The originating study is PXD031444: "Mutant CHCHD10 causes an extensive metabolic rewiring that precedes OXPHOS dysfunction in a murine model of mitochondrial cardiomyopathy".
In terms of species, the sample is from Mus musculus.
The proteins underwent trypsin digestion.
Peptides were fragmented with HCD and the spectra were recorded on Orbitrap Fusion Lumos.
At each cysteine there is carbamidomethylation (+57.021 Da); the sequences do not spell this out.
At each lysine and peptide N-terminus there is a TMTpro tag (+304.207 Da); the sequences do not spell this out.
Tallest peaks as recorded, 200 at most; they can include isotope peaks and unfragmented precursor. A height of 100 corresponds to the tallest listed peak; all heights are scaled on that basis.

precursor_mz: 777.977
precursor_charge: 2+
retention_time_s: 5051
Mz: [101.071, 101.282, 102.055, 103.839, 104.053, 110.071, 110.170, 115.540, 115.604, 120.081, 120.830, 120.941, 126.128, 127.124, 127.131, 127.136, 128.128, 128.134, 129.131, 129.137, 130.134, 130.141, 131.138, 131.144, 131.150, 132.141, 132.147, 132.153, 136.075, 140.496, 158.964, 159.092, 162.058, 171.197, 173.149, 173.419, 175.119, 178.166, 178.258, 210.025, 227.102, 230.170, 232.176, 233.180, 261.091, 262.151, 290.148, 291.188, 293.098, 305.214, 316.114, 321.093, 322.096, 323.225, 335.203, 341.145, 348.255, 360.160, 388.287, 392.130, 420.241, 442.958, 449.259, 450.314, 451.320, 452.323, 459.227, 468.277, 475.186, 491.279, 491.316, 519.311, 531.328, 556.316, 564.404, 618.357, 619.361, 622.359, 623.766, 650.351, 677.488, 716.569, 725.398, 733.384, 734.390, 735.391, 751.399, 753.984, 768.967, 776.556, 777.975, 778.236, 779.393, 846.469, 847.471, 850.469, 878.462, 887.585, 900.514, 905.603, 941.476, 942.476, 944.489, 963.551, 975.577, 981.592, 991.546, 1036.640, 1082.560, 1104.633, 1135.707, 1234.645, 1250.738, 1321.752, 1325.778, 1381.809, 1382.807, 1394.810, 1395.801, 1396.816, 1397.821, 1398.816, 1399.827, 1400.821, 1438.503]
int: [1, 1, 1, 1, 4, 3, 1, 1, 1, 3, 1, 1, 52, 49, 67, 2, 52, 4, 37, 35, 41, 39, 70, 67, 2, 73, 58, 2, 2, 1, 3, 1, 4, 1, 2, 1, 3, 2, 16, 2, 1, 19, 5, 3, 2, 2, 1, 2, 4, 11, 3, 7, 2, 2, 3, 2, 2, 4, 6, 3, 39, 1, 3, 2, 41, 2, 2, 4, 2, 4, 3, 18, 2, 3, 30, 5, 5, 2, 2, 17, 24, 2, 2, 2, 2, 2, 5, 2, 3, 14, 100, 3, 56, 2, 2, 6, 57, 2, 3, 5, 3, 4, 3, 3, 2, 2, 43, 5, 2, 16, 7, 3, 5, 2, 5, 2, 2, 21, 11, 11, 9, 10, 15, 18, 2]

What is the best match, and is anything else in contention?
{"DVMEVILK": "99%"}

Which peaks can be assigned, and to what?
- 102.055: Imm-E
- 104.053: Imm-M
- 126.128: tag reporter
- 127.124: tag reporter
- 127.131: tag reporter
- 127.136: tag reporter
- 128.128: tag reporter
- 128.134: tag reporter
- 129.131: tag reporter
- 129.137: tag reporter
- 130.134: tag reporter
- 130.141: tag reporter
- 131.138: tag reporter
- 131.144: tag reporter
- 131.150: tag reporter
- 132.141: tag reporter
- 132.147: tag reporter
- 132.153: tag reporter
- 261.091: int(ME)
- 305.214: tag ion
- 360.160: int(VME)
- 420.241: b1
- 451.320: y1
- 452.323: y1 isotope
- 459.227: int(VMEV)
- 491.316: a2
- 519.311: b2
- 564.404: y2
- 622.359: a3
- 650.351: b3
- 677.488: y3
- 768.967: precursor-18(2+)
- 777.975: precursor(2+)
- 850.469: a5
- 878.462: b5
- 887.585: y5-18
- 905.603: y5
- 963.551: a6
- 991.546: b6
- 1036.640: y6
- 1104.633: b7
- 1135.707: y7

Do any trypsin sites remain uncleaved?
No, none.